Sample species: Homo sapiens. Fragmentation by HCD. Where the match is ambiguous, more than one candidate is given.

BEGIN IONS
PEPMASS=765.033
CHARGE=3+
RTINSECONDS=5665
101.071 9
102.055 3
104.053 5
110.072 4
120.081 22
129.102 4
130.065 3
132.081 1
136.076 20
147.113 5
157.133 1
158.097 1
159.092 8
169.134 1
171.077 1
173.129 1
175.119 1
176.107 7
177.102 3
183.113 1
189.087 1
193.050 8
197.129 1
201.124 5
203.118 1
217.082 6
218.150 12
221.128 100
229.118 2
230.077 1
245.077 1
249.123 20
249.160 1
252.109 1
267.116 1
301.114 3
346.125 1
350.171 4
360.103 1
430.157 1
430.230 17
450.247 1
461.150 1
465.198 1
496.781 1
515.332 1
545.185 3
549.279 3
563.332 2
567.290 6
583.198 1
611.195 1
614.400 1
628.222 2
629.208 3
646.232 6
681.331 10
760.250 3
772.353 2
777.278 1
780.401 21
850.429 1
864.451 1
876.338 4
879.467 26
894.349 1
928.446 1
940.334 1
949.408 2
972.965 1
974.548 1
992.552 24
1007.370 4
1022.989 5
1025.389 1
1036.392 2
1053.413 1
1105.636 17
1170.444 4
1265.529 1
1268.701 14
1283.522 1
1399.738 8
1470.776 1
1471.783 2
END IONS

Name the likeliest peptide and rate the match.
1. TFTDEDNAMYLLVVNHPDAK 0.99

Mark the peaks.
147.113 → y1
218.150 → y2
430.230 → y4
567.290 → y5
681.331 → y6
780.401 → y7
879.467 → y8
992.552 → y9
496.781 → y9++
1105.636 → y10
1268.701 → y11
1399.738 → y12
1470.776 → y13
850.429 → y15++
1022.989 → y18++
249.123 → b2
350.171 → b3
465.198 → b4
894.349 → b8
1025.389 → b9
129.102 → y1-H2O
201.124 → y2-NH3
549.279 → y5-H2O
974.548 → y9-H2O
876.338 → b8-H2O
1007.370 → b9-H2O
1170.444 → b10-H2O
1283.522 → b11-H2O
221.128 → a2
189.087 → internal-TD-CO
217.082 → internal-TD
230.077 → internal-DN
245.077 → internal-DE
252.109 → internal-NH
301.114 → internal-DNA
346.125 → internal-TDE
360.103 → internal-DED
430.157 → internal-EDNA
450.247 → internal-VVNH
461.150 → internal-TDED
102.055 → immonium E
104.053 → immonium M
110.072 → immonium H
120.081 → immonium F
136.076 → immonium Y
1471.783 → y13 iso1

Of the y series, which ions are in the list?
y1, y2, y4, y5, y6, y7, y8, y9, y10, y11, y12, y13, y15 and y18.